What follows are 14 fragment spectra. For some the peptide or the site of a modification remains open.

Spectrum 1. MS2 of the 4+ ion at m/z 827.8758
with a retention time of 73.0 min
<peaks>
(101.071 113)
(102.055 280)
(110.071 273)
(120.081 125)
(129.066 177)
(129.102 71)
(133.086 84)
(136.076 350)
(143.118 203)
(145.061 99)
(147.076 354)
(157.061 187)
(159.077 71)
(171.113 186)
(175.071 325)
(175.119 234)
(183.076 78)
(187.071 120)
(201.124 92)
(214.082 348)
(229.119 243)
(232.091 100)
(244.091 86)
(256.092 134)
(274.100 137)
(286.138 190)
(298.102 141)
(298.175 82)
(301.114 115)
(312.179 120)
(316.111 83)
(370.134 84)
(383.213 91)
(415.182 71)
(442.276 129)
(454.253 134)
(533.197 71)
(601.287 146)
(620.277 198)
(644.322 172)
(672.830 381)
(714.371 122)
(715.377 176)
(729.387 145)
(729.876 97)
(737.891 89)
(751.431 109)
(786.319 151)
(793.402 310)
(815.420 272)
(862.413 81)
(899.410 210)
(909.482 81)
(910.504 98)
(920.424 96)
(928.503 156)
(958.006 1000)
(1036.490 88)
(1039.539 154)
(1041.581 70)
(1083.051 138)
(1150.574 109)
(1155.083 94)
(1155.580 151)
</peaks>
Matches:
  IADQ[+0.9840]GEEGIVEADSADGSFMDELLTLM[+15.9949]AAHR [50%]
  IADQGEEGIVEADSADGSFMDELLTLM[+15.9949]AAHR isolated at M+1 [40%]
Precursor neutral mass: 3307.474 Da
Ion assignments, taking the likeliest candidate:
102.055: E immonium
110.071: H immonium
815.420: y7
175.119: y1
928.503: y8
601.287: y5
454.253: y4
120.081: F immonium
714.371: y6
312.179: y2
383.213: y3
1041.581: y9

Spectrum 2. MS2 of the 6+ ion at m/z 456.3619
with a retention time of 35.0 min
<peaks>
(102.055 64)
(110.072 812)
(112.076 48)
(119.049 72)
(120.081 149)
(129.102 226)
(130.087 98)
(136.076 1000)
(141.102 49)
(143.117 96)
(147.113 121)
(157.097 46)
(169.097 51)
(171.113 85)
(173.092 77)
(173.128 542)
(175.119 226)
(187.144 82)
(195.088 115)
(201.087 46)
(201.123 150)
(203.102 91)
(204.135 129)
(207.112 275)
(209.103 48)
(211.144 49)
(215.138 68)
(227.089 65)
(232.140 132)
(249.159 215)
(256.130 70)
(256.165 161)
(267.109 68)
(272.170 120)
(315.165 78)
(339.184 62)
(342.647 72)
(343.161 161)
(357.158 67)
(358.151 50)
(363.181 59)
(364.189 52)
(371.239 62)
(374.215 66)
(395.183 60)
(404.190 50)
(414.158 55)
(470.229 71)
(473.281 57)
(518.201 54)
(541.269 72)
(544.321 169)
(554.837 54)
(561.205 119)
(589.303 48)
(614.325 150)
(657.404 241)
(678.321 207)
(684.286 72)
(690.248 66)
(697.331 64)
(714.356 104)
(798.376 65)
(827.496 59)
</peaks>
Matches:
  SLYLYGHC[+57.0215]AEGDC[+57.0215]REDEHAHEGK [90%]
Calculated mass: 2732.1344 Da
Precursor error: -2.4 ppm
Bonds covered: 9 of 22
Precursor neutral mass: 2732.128 Da
Ion assignments:
136.076: Y immonium
110.072: H immonium
173.128: a2
129.102: y1-18
678.321: y6
201.123: b2
204.135: y2
147.113: y1
561.205: int. DC[+57.0215]RE
195.088: int. GH
130.087: y1-17
315.165: y3-18
173.092: int. AE-28
541.269: y5
684.286: y11^2
470.229: y4
267.109: int. EH
102.055: E immonium
395.183: y7-18^2
364.189: b3
358.151: int. YGH
404.190: y7^2
209.103: int. HA
201.087: int. AE

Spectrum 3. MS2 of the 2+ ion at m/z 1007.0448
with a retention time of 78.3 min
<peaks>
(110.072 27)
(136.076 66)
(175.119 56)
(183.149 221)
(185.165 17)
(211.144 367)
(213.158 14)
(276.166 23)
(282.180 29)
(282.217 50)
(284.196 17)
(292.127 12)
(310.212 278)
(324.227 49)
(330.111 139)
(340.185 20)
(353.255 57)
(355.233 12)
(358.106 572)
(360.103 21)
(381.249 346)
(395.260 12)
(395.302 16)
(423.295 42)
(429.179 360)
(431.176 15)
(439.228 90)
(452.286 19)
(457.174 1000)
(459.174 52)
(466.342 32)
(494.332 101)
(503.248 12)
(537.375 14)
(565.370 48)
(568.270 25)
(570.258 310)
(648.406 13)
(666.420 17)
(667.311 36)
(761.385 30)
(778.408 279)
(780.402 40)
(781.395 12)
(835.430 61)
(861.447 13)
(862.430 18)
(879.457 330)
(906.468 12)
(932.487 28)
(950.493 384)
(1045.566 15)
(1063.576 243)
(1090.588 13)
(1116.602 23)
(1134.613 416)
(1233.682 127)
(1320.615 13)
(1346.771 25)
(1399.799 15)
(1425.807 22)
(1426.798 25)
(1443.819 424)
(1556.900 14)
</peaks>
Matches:
  C[+39.9949]DVVLPLVAIATPIEYTR [70%]
Precursor neutral mass: 2012.075 Da
Ion assignments:
457.174: b4
358.106: b3
1443.819: y13
1134.613: b11
950.493: b9
211.144: int. LP
429.179: a4
381.249: int. PLVA
879.457: b8
570.258: b5
778.408: y6
310.212: int. VLP
1063.576: b10
183.149: int. LP-28
330.111: a3
1233.682: y11
494.332: int. PLVAI
439.228: y3
136.076: Y immonium
175.119: y1
324.227: int. LPL
565.370: int. PLVAIA
423.295: int. VLPL
667.311: b6
761.385: y6-17
932.487: b9-18
1346.771: y12
568.270: y4
1426.798: y13-17
276.166: y2
1116.602: b11-18
1425.807: y13-18
340.185: int. PIE
862.430: y7-17
185.165: int. VL-28
284.196: int. LVA
1045.566: b10-18
213.158: int. VL
1556.900: y14
861.447: b8-18
503.248: int. PIEY
355.233: int. VAIA

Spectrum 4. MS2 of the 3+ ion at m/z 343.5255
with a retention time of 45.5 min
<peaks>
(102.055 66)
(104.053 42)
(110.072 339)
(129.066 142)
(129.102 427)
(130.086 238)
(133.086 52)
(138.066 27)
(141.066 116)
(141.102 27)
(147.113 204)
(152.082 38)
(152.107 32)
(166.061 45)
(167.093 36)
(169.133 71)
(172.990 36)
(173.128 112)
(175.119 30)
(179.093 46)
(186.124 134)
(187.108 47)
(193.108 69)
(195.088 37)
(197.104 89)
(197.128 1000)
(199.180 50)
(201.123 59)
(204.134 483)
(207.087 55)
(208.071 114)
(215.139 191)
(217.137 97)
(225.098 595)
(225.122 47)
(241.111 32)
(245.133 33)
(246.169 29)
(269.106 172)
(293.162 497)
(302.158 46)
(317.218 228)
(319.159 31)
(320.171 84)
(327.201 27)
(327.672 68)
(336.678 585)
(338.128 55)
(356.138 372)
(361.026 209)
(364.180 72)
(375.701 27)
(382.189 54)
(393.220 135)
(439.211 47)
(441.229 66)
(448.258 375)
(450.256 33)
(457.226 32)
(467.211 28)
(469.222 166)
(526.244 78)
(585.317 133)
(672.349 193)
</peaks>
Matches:
  ELLSHMIGK isolated at M+1 [99%]
Calculated mass: 1026.5532 Da
Bonds covered: 7 of 8
Precursor neutral mass: 1027.555 Da (M+1 peak)
Ion assignments:
225.098: int. SH
336.678: y6^2
293.162: y5^2
204.134: y2
129.102: y1-18
448.258: y4
356.138: int. SHM
110.072: H immonium
130.086: y1-17
317.218: y3
147.113: y1
672.349: y6
215.139: a2
269.106: int. HM
469.222: int. LSHM
393.220: y7^2
186.124: y2-18
585.317: y5
173.128: int. LS-28
217.137: int. MI-28
197.104: int. SH-28
327.672: y6-18^2
102.055: a1
441.229: b8^2
201.123: int. LS
338.128: int. SHM-18
207.087: int. SH-18
382.189: int. HMI
187.108: y2-17
225.122: b2-18
439.211: int. HMIG
104.053: M immonium
245.133: int. MI
241.111: int. HM-28

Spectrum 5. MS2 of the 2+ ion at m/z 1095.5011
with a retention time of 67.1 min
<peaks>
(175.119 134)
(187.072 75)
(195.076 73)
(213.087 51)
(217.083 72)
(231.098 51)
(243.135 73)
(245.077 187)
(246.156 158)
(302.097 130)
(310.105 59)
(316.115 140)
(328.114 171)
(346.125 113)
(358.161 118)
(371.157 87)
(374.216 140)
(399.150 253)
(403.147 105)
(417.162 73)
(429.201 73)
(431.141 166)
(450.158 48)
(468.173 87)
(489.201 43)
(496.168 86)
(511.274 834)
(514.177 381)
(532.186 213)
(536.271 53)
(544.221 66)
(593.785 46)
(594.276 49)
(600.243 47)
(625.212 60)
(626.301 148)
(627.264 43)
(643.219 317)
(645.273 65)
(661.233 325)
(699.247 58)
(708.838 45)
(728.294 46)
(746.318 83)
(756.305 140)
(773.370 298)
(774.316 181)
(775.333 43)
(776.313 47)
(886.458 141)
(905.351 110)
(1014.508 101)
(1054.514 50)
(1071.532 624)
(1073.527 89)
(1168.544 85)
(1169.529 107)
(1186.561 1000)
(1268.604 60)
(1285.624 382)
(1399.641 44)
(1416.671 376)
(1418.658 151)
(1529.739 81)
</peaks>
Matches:
  ETDADEIMVN[+0.9840]GQIFDHQAR [90%]
Calculated mass: 2188.9695 Da
Precursor error: +8.3 ppm
Bonds covered: 17 of 18
Precursor neutral mass: 2188.988 Da
Ion assignments:
1186.561: y10
511.274: y4
1071.532: y9
1285.624: y11
514.177: b5-18
1416.671: y12
661.233: b6
643.219: b6-18
773.370: y6
399.150: b4-18
532.186: b5
245.077: int. DE
774.316: b7
328.114: b3-18
431.141: int. DADE
246.156: y2
626.301: y5
886.458: y7
756.305: b7-18
316.115: int. ADE
374.216: y3
175.119: y1
302.097: int. DAD
358.161: int. DEI
346.125: b3
905.351: b8
1169.529: y10-17
403.147: int. TDAD
1014.508: y8
1168.544: y10-18
746.318: a7
187.072: int. DA
429.201: int. ADEI
417.162: b4
243.135: int. EI
217.083: int. TD
1268.604: y11-17
536.271: y9^2
231.098: b2
213.087: b2-18
1054.514: y9-17
593.785: y10^2
708.838: y12^2
1399.641: y12-17
489.201: int. DEIM

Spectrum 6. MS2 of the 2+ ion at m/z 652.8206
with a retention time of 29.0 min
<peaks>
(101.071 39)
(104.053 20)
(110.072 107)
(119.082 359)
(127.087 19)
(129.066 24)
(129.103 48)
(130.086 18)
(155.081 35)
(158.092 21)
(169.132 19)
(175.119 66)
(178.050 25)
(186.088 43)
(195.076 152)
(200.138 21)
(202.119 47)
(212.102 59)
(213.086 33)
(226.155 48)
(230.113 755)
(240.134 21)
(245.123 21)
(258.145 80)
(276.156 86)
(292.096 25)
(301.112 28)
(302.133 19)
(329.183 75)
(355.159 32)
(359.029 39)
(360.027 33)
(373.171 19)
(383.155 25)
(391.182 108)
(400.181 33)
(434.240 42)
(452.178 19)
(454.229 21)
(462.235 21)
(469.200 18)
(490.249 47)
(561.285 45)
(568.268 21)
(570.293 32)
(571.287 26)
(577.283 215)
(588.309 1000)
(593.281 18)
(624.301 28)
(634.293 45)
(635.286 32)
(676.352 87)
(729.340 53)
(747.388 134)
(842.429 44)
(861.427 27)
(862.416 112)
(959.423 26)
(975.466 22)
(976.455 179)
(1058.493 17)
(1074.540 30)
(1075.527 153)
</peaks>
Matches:
  TQVNN[+0.9840]AVSVDEK [95%]
  TQVN[+0.9840]NAVSVDEK [5%]
Calculated mass: 1303.6256 Da
Precursor error: +0.8 ppm
Bonds covered: 9 of 11
Precursor neutral mass: 1303.627 Da
Ion assignments, taking the likeliest candidate:
230.113: b2
577.283: y5
976.455: y9
1075.527: y10
747.388: y7
862.416: y8
391.182: y3
676.352: y6
276.156: y2
258.145: y2-18
329.183: b3
212.102: b2-18
129.103: y1-18
202.119: a2
490.249: y4
101.071: Q immonium
400.181: int. VNN[+0.9840]A
213.086: b2-17
301.112: int. NN[+0.9840]A
959.423: y9-17
373.171: y3-18
302.133: int. SVD
130.086: y1-17
1058.493: y10-17

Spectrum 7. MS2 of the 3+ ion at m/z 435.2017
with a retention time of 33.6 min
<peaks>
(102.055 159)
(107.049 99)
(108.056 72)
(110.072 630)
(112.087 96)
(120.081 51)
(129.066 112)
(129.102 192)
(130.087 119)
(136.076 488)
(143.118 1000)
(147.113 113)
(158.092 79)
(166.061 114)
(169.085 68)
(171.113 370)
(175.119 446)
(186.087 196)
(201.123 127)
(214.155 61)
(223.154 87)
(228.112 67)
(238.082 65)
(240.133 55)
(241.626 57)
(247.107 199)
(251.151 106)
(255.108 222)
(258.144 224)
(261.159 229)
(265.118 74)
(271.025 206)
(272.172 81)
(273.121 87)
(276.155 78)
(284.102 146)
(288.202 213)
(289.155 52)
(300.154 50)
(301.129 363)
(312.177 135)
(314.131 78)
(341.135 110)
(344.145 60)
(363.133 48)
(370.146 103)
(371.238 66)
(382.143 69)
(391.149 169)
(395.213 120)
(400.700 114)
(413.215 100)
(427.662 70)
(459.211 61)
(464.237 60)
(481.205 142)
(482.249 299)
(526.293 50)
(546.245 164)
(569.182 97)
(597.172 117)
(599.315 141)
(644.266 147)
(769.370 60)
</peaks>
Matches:
  YHLDDISM[+15.9949]HR isolated at M+1 [99%]
Calculated mass: 1301.5823 Da
Bonds covered: 6 of 9
Precursor neutral mass: 1302.583 Da (M+1 peak)
Ion assignments:
110.072: H immonium
136.076: Y immonium
175.119: y1
301.129: b2
482.249: y4-64
546.245: y4
644.266: b5
481.205: int. HLDD
312.177: y2
395.213: y3-64
112.087: R-17 immonium
158.092: y1-17
459.211: y3
344.145: int. LDD

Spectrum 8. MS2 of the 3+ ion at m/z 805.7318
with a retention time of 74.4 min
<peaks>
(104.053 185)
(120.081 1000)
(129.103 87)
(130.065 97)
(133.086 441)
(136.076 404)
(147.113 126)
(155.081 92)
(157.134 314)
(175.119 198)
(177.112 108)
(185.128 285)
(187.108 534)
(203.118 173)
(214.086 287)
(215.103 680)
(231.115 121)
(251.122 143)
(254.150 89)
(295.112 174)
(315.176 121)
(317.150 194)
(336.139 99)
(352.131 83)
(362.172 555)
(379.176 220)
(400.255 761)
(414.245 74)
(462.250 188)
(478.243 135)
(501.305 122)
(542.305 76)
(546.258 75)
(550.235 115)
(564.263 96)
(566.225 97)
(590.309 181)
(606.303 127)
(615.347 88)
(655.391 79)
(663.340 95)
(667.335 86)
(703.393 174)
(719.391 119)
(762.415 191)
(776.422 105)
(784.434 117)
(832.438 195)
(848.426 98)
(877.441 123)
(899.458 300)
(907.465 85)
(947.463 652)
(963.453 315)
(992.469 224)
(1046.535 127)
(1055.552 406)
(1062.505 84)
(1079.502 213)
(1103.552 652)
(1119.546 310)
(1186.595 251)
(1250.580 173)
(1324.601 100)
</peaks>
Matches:
  IAYDTLVMALGSTSN[+0.9840]DFNTPGVK [99%]
Calculated mass: 2414.1675 Da
Precursor error: +2.5 ppm
Bonds covered: 13 of 22
Precursor neutral mass: 2414.174 Da
Ion assignments:
120.081: F immonium
400.255: y4
136.076: Y immonium
157.134: a2
185.128: b2
992.469: y9
1079.502: y10
762.415: y7
104.053: M immonium
147.113: y1
877.441: y8
501.305: y5
776.422: b7
1324.601: y13
564.263: b5
254.150: int. PGV
615.347: y6
129.103: y1-18
907.465: b8
546.258: b5-18

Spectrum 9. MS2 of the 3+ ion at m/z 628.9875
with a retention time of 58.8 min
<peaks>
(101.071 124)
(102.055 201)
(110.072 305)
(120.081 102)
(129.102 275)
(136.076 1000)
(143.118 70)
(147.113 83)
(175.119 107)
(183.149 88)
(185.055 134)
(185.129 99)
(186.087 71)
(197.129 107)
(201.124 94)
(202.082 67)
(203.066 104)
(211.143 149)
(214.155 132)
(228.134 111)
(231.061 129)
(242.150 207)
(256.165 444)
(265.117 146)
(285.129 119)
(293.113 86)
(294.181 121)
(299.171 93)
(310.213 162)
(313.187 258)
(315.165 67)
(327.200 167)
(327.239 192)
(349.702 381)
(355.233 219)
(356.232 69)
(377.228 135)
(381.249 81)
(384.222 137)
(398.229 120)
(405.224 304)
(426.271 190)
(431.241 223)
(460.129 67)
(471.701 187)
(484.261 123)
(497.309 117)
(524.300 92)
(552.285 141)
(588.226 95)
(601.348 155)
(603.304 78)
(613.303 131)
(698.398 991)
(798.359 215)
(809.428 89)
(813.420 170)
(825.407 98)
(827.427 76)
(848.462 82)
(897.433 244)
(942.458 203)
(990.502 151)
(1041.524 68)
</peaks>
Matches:
  QLISANTDVESLETHAR isolated at M+1 [99%]
Calculated mass: 1882.9385 Da
Bonds covered: 8 of 16
Precursor neutral mass: 1883.941 Da (M+1 peak)
Ion assignments:
110.072: H immonium
355.233: b3
242.150: b2
942.458: y8
102.055: E immonium
327.239: a3
813.420: y7
214.155: a2
613.303: y5
101.071: a1
484.261: y4
175.119: y1
825.407: b8-18
1041.524: y9

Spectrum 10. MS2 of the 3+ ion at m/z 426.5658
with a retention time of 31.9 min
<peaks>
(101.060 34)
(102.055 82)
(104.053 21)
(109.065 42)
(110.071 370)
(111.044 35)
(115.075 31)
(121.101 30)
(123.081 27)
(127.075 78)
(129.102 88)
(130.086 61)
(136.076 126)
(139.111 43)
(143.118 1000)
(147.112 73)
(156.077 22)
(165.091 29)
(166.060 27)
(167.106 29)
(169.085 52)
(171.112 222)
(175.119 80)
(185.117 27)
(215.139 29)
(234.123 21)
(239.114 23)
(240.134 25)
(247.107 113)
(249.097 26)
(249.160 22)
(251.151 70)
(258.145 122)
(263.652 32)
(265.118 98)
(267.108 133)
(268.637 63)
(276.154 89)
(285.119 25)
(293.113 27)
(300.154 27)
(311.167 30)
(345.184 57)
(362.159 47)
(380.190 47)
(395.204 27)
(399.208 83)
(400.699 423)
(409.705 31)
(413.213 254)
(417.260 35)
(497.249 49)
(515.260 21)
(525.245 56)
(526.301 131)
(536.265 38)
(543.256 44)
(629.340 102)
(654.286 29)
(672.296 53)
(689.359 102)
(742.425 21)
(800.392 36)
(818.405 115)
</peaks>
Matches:
  RFLPN[+0.9840]LHSHR [40%]
Precursor neutral mass: 1276.676 Da
Ion assignments:
110.071: H immonium
629.340: b5
399.208: y3
175.119: y1
268.637: y4^2
536.265: y4
417.260: b3
742.425: b6

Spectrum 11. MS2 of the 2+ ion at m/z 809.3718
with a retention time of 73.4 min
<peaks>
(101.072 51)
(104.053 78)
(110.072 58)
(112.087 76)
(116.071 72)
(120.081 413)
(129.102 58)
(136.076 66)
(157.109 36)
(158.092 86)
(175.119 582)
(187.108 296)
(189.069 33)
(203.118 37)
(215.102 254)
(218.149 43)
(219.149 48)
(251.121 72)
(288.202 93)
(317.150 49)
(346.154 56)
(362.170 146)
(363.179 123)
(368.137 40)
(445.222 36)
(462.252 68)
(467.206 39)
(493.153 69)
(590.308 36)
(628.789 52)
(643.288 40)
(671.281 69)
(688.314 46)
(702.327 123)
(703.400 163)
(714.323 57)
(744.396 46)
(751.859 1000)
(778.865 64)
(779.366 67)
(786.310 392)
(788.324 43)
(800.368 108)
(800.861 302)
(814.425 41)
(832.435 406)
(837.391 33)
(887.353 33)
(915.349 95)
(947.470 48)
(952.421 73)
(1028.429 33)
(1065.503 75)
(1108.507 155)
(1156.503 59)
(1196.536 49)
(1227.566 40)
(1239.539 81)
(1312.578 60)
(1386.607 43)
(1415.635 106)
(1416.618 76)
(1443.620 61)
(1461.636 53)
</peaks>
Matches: none found
Precursor neutral mass: 1616.729 Da

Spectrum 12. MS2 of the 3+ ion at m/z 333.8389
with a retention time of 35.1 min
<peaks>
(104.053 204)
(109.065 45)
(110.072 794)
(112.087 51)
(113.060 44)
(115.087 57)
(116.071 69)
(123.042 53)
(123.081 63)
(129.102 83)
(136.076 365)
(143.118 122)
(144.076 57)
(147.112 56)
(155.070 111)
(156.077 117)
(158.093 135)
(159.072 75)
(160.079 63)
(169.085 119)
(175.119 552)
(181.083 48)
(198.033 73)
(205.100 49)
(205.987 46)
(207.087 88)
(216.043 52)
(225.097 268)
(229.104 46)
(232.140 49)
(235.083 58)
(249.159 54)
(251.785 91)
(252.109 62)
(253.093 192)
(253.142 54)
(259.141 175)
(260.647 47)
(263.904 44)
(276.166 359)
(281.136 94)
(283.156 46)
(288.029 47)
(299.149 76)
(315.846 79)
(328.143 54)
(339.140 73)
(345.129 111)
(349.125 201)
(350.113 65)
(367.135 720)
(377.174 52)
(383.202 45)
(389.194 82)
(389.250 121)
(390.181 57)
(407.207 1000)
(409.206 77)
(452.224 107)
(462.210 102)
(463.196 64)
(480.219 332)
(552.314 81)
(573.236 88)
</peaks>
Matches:
  N[+0.9840]HNLIMTR [65%]
  NHN[+0.9840]LIMTR [35%]
Precursor neutral mass: 998.495 Da
Ion assignments, taking the likeliest candidate:
407.207: y3
110.072: H immonium
367.135: b3
175.119: y1
276.166: y2
480.219: b4
225.097: a2
104.053: M immonium
349.125: b3-18
253.093: b2
259.141: y2-17
158.093: y1-17
452.224: a4
462.210: b4-18
389.194: y3-18
339.140: a3
350.113: b3-17
463.196: b4-17
252.109: int. HN
235.083: b2-18
390.181: y3-17
112.087: R-17 immonium
260.647: y4^2

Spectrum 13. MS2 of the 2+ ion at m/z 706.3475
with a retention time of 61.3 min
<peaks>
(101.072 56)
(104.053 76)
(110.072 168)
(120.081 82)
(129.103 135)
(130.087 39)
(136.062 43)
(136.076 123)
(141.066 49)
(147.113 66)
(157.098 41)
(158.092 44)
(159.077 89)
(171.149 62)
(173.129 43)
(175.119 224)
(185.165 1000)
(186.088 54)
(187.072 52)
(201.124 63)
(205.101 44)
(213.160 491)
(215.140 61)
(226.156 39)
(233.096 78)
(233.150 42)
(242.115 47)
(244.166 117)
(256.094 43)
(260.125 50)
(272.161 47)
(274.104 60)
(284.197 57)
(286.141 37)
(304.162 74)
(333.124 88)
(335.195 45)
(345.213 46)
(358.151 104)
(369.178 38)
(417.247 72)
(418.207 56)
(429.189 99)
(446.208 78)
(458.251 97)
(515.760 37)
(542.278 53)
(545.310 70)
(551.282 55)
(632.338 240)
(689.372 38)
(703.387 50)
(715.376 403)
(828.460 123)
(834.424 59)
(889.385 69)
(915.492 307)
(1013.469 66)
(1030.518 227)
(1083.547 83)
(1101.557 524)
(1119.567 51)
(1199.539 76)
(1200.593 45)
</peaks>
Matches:
  LVADSIT[+79.9663]SQLER [98%]
Calculated mass: 1410.6756 Da
Precursor error: +3.4 ppm
Bonds covered: 8 of 11
Precursor neutral mass: 1410.680 Da
Ion assignments:
185.165: a2
1101.557: y10-98
213.160: b2
715.376: y6-98
915.492: y8-98
632.338: y5
1030.518: y9-98
175.119: y1
828.460: y7-98
458.251: y8-98^2
159.077: int. AD-28
1199.539: y10
304.162: y2
417.247: y3
545.310: y4
1013.469: y8
201.124: int. SI
274.104: int. ADS
284.197: b3
101.072: Q immonium
551.282: y10-98^2
187.072: int. AD
158.092: y1-17
173.129: int. SI-28
256.094: int. ADS-18
286.141: int. VAD
515.760: y9-98^2

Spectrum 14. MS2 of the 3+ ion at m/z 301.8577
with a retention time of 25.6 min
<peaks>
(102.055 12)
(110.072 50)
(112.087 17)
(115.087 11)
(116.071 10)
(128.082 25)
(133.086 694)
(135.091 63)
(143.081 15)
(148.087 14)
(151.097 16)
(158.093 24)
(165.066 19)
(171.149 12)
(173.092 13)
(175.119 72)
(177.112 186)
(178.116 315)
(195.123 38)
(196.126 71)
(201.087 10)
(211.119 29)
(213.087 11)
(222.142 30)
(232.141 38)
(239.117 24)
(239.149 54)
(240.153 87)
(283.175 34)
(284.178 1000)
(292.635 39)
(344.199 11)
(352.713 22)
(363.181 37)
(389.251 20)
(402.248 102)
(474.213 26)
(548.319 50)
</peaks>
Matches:
  VVRPYIR isolated at M+1 [90%]
Calculated mass: 901.5498 Da
Bonds covered: 4 of 6
Precursor neutral mass: 902.551 Da (M+1 peak)
Ion assignments:
402.248: y6^2
175.119: y1
548.319: y4
158.093: y1-17
352.713: y5^2
112.087: R-17 immonium
171.149: a2
344.199: y5-17^2

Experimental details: Enzymatic digestion was performed using trypsin. For these measurements the instrument was Q Exactive HF and fragmentation was done by HCD.